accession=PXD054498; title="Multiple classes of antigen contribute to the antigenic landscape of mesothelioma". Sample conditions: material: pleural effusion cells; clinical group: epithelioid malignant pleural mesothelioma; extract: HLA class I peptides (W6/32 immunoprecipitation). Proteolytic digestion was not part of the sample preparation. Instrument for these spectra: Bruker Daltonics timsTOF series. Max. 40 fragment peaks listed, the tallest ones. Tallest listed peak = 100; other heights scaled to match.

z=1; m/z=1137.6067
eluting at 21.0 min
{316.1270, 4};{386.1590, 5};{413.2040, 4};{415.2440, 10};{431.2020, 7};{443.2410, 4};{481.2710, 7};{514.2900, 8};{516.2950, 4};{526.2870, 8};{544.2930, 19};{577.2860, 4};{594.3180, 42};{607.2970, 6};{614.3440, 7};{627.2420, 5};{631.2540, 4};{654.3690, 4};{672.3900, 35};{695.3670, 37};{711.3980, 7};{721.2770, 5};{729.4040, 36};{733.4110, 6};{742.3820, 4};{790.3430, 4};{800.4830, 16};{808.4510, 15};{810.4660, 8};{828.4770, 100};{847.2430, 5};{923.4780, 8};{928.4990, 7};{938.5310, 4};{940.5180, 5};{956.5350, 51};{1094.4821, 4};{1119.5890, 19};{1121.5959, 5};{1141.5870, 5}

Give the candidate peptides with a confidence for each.
1. LTDITKGVQY [0.99]

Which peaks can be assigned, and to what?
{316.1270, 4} unknown;{386.1590, 5} unknown;{413.2040, 4} unknown;{415.2440, 10} unknown;{431.2020, 7} unknown;{443.2410, 4} unknown;{481.2710, 7} unknown;{514.2900, 8} unknown;{516.2950, 4} a_5;{526.2870, 8} b_5-H2O;{544.2930, 19} b_5;{577.2860, 4} unknown;{594.3180, 42} y_5;{607.2970, 6} unknown;{614.3440, 7} unknown;{627.2420, 5} unknown;{631.2540, 4} unknown;{654.3690, 4} unknown;{672.3900, 35} b_6;{695.3670, 37} y_6;{711.3980, 7} b_7-H2O;{721.2770, 5} unknown;{729.4040, 36} b_7;{733.4110, 6} unknown;{742.3820, 4} unknown;{790.3430, 4} unknown;{800.4830, 16} a_8;{808.4510, 15} y_7;{810.4660, 8} b_8-H2O;{828.4770, 100} b_8;{847.2430, 5} unknown;{923.4780, 8} y_8;{928.4990, 7} unknown;{938.5310, 4} b_9-H2O;{940.5180, 5} unknown;{956.5350, 51} b_9;{1094.4821, 4} unknown;{1119.5890, 19} prec-H2O;{1121.5959, 5} unknown;{1141.5870, 5} unknown

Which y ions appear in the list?
y5, y6, y7 and y8.

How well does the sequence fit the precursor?
The error is -7.3 ppm relative to the theoretical m/z of 1137.6150.

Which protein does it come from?
Elongation factor 2 (EEF2, P13639), residues 662 to 671.